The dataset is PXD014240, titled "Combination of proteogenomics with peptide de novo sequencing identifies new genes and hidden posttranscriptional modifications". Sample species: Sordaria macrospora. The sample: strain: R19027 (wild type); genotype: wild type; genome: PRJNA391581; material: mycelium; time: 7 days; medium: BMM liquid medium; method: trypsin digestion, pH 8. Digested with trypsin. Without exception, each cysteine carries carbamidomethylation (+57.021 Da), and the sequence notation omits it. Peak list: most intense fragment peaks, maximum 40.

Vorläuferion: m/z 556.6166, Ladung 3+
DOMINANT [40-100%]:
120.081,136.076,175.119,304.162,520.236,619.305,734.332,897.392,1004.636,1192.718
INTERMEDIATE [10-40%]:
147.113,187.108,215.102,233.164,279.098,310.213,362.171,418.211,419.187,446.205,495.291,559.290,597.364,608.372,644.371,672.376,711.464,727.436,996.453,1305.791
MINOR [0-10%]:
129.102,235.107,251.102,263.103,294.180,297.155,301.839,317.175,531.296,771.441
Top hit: GAM(ox)GILLVYDVTDER
Certainty: 99%
Molecular formula: C72H118N18O25S
Calculated monoisotopic mass: 1666.8236 Da
Error: +2.6 ppm
Backbone bonds with an ion: 10 of 14
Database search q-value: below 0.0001
Identified fragments:
mz,ion
136.076,imm Y
175.119,y1
251.102,internal YD-CO
279.098,internal YD
304.162,y2
418.211,a5
419.187,y3
446.205,b5
495.291,b6-CH4SO
520.236,y4
531.296,a6
559.290,b6
608.372,b7-CH4SO
619.305,y5
672.376,b7
734.332,y6
771.441,b8
897.392,y7
996.453,y8
Further peaks fit a co-eluting peptide: VDFLSTPPVPGLLRR, 3+, precursor 556.33. Ions: b2 215.102, b3 362.171, y6 711.464, y9 1004.636, y11 1192.718, y12 1305.791